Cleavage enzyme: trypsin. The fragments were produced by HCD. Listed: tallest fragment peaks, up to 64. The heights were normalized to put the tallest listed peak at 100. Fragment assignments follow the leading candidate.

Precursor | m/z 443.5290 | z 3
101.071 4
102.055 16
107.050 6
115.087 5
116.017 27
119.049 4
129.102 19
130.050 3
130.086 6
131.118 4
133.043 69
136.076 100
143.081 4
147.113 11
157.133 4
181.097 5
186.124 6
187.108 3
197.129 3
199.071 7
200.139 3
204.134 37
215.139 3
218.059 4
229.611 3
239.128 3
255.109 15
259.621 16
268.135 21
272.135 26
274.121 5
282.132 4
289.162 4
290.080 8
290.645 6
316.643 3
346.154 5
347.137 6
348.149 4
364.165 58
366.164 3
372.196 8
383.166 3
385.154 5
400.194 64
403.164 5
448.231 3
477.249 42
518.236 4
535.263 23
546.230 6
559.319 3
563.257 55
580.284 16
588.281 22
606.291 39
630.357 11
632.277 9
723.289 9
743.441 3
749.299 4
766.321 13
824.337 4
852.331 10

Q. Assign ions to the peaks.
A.
101.07 → imm Q
102.06 → imm E
129.10 → y1-H2O
130.09 → y1-NH3
133.04 → imm C(cam)
136.08 → imm Y
147.11 → y1
186.12 → y2-H2O
187.11 → y2-NH3
204.13 → y2
218.06 → internal-C[Carbamidomethyl]G
239.13 → y4(2+)
255.11 → b2-NH3
272.14 → b2
274.12 → internal-LC[Carbamidomethyl]
282.13 → b4(2+)
290.08 → internal-C[Carbamidomethyl]E
346.15 → y3-H2O
347.14 → y3-NH3
364.17 → y3
372.20 → a3
383.17 → b3-NH3
385.15 → internal-C[Carbamidomethyl]EL-H2O
400.19 → b3
403.16 → internal-C[Carbamidomethyl]EL
448.23 → internal-RQY
477.25 → y4
535.26 → a4
546.23 → b4-NH3
563.26 → b4
588.28 → y5-H2O
606.29 → y5
723.29 → b5
749.30 → y6-NH3
766.32 → y6
824.34 → a6
852.33 → b6

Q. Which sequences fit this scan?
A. DRQYC[Carbamidomethyl]ELC[Carbamidomethyl]GK 99%

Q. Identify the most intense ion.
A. The peak at m/z 136.076 is assigned to imm Y, which represents the immonium ion of tyrosine.

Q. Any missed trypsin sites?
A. Uncut after R2; total 1.